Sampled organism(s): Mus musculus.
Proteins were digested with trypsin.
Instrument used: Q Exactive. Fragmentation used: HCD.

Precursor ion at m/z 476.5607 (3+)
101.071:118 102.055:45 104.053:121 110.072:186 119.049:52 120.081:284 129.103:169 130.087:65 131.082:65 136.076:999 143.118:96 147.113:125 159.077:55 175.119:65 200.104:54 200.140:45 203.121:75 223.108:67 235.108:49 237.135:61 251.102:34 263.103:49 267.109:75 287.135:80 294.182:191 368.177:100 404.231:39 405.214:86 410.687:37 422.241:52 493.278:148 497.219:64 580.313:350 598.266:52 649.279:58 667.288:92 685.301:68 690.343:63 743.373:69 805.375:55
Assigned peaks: 147.113 (y1 +K); 294.182 (y2 +F); 422.241 (y3 +Q); 493.278 (y4 +A); 580.313 (y5 +S); 743.373 (y6 +Y); 368.177 (b3 +MVH); 497.219 (b4 +E); 598.266 (b5 +T); 685.301 (b6 +S); 129.103 (y1-H2O); 130.087 (y1-NH3); 404.231 (y3-H2O); 405.214 (y3-NH3); 667.288 (b6-H2O); 203.121 (a2); 131.082 (internal-SA-CO); 159.077 (internal-SA); 200.104 (internal-AQ); 223.108 (internal-SY-CO); 237.135 (internal-VH); 251.102 (internal-SY); 267.109 (internal-HE); 287.135 (internal-SAQ); 101.071 (imm Q); 102.055 (imm E); 104.053 (imm M); 110.072 (imm H); 120.081 (imm F); 136.076 (imm Y)
Match: MVHETSYSAQFK (99%)
Error: +3.6 ppm
Backbone bonds with an ion: 9 of 11
Taxon: Mus musculus
Measured neutral mass: 1426.660 Da
Residues the ladder does not order: M1-H3